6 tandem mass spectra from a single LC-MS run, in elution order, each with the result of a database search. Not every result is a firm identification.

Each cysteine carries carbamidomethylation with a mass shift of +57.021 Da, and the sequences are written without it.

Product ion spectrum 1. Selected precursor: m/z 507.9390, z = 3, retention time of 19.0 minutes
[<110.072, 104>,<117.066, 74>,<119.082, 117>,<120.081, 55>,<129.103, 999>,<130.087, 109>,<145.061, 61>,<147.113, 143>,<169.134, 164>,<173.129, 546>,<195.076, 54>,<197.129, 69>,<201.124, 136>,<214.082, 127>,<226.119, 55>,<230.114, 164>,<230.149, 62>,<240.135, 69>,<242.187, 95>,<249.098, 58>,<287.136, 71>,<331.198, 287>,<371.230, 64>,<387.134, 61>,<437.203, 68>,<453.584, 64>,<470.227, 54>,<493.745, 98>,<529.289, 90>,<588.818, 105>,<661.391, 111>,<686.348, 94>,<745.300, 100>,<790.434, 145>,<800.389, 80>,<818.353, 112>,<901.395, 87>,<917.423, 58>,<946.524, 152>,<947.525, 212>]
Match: TVAVHTLNPQQEGK - 90%
Calculated monoisotopic mass: 1520.7947 Da | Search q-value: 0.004 | Specificity: one end was not made by the enzyme | Residues the ladder does not order: T1-V2, A3-V4, H5-L7, P9-G13
Explained peaks:
m/z 147.113: y1
m/z 686.348: y6
m/z 800.389: y7
m/z 201.124: b2
m/z 371.230: b4
m/z 129.103: y1-H2O
m/z 130.087: y1-NH3
m/z 173.129: a2
m/z 110.072: imm H

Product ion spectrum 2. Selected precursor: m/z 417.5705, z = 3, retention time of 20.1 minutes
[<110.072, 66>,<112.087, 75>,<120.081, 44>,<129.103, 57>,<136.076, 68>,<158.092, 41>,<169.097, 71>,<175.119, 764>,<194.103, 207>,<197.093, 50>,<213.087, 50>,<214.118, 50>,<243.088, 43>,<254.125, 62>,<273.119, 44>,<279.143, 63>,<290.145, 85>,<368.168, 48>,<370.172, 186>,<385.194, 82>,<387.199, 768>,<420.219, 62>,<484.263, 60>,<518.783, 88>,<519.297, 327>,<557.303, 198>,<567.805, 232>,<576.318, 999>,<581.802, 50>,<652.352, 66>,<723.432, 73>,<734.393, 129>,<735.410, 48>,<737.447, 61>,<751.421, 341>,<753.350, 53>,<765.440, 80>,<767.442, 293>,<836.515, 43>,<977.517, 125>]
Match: VNNRPLGIPDR - 75%
Explained peaks:
m/z 175.119: y1
m/z 290.145: y2
m/z 387.199: y3
m/z 194.103: y3²⁺
m/z 557.303: y5
m/z 767.442: y7
m/z 519.297: y9²⁺
m/z 576.318: y10²⁺
m/z 214.118: b2
m/z 484.263: b4
m/z 751.421: b7
m/z 158.092: y1-NH3
m/z 273.119: y2-NH3
m/z 370.172: y3-NH3
m/z 567.805: y10-NH3²⁺
m/z 197.093: b2-NH3
m/z 734.393: b7-NH3
m/z 723.432: a7
m/z 213.087: int PD
m/z 385.194: int NNR
m/z 112.087: imm R-NH3

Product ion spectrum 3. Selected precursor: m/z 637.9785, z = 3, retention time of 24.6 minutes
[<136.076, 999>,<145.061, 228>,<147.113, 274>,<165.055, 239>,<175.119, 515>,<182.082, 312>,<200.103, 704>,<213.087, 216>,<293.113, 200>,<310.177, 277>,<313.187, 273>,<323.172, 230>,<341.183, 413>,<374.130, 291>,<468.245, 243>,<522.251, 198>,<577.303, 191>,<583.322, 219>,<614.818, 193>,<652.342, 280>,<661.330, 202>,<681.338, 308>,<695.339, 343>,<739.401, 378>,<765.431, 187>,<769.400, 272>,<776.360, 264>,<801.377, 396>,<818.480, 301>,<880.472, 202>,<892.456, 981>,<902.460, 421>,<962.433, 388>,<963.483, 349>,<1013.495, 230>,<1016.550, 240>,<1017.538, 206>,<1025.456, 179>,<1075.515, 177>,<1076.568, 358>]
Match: SGNDPNHFRPPGLPDKY with an M+1 precursor - 90%
Calculated monoisotopic mass: 1909.9071 Da | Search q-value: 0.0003 | Protein: Serum amyloid A protein (LOC103659450, A0A384BRG5) | Protein positions: 98-114 | Residues the ladder does not order: S1-G2, N3-D4, P5-R9, P10-L13, P14-D15
Explained peaks:
m/z 182.082: y1
m/z 310.177: y2
m/z 522.251: y4
m/z 769.400: y13²⁺
m/z 145.061: b2
m/z 374.130: b4
m/z 1025.456: b9
m/z 695.339: b13²⁺
m/z 801.377: b15²⁺
m/z 341.183: int PDK
m/z 577.303: int PPGLPD
m/z 136.076: imm Y

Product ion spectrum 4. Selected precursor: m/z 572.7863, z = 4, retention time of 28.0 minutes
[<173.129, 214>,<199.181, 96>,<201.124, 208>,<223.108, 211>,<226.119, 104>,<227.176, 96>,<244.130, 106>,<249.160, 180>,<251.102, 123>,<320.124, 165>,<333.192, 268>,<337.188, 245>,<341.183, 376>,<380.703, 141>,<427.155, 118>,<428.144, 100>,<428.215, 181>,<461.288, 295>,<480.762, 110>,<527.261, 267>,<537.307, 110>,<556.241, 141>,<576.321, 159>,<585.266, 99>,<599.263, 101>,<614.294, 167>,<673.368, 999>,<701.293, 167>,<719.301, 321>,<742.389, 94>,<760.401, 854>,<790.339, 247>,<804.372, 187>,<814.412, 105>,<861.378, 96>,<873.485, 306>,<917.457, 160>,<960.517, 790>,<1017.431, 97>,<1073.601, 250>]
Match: QSN(+0.98)NKYAASSYLSLSPDKWK - 50%; QSNN(+0.98)KYAASSYLSLSPDKWK - 35%
Explained peaks under the best match:
m/z 333.192: y2
m/z 461.288: y3
m/z 576.321: y4
m/z 673.368: y5
m/z 337.188: y5²⁺
m/z 760.401: y6
m/z 380.703: y6²⁺
m/z 873.485: y7
m/z 960.517: y8
m/z 480.762: y8²⁺
m/z 1073.601: y9
m/z 537.307: y9²⁺
m/z 742.389: y6-H2O
m/z 427.155: b4-H2O
m/z 428.144: b4-NH3
m/z 556.241: b5-NH3
m/z 719.301: b6-NH3
m/z 790.339: b7-NH3
m/z 861.378: b8-NH3
m/z 599.263: b11-H2O²⁺
m/z 173.129: int LS-CO
m/z 201.124: int LS
m/z 223.108: int SY-CO
m/z 244.130: int DK
m/z 251.102: int SY
m/z 341.183: int PDK
m/z 428.215: int SPDK
m/z 527.261: int PDKW

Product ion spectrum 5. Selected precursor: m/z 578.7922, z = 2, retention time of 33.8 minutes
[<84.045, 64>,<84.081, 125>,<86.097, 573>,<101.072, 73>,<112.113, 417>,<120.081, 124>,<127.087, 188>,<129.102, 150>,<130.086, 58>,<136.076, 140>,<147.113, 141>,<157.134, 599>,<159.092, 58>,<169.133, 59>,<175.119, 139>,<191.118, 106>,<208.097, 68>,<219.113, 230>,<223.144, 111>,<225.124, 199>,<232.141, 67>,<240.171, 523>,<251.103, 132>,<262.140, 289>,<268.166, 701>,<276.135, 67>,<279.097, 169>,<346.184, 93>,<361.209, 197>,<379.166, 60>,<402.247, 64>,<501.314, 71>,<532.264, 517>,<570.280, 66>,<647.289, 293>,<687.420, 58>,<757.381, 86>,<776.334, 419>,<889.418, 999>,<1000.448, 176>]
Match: (+26.02)-IQLEDWNGR - 90%
Calculated monoisotopic mass: 1155.5673 Da | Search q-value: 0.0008 | Residues the ladder does not order: I1-Q2
Explained peaks:
m/z 175.119: y1
m/z 232.141: y2
m/z 346.184: y3
m/z 532.264: y4
m/z 647.289: y5
m/z 776.334: y6
m/z 889.418: y7
m/z 268.166: b2
m/z 1000.448: y8-NH3
m/z 112.113: a1
m/z 240.171: a2
m/z 570.280: p-NH3²⁺
m/z 84.045: imm E-H2O
m/z 86.097: imm L/I
m/z 101.072: imm Q
m/z 159.092: imm W

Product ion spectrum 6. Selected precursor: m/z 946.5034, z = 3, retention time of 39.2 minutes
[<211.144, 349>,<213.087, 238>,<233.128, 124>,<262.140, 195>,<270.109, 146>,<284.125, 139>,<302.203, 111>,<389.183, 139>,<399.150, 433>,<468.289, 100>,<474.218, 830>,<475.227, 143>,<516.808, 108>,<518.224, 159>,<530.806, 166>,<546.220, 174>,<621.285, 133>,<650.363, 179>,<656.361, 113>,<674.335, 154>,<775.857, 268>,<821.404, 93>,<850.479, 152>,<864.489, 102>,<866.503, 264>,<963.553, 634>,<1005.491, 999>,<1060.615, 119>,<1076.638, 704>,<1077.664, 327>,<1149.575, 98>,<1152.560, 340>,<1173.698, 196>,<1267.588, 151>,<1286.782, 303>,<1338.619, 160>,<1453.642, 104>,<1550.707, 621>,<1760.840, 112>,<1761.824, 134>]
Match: LPPLKEGEVLPLPDADFPSFSLPDDK with an M+1 precursor - 90%
Calculated monoisotopic mass: 2835.4582 Da | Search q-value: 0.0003 | Residues the ladder does not order: L1-P2, P3-E8, P18-S19, S21-L22, P23-D24, D25-K26
Explained peaks:
m/z 262.140: y2
m/z 474.218: y4
m/z 674.335: y6
m/z 821.404: y7
m/z 1005.491: y9
m/z 1152.560: y10
m/z 1267.588: y11
m/z 1338.619: y12
m/z 1453.642: y13
m/z 1550.707: y14
m/z 775.857: y14²⁺
m/z 1760.840: y16
m/z 211.144: b2
m/z 864.489: b8
m/z 963.553: b9
m/z 1076.638: b10
m/z 1173.698: b11
m/z 1286.782: b12
m/z 213.087: int PD
m/z 284.125: int PDA
m/z 399.150: int PDAD
m/z 546.220: int PDADF

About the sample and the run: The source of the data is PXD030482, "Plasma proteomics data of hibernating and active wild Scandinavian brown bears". Sample origin: Ursus arctos arctos. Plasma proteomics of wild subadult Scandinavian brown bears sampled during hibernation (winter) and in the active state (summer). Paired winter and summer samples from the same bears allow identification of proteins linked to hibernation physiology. Proteins were proteolysed with trypsin. Acquired on Q Exactive HF with HCD.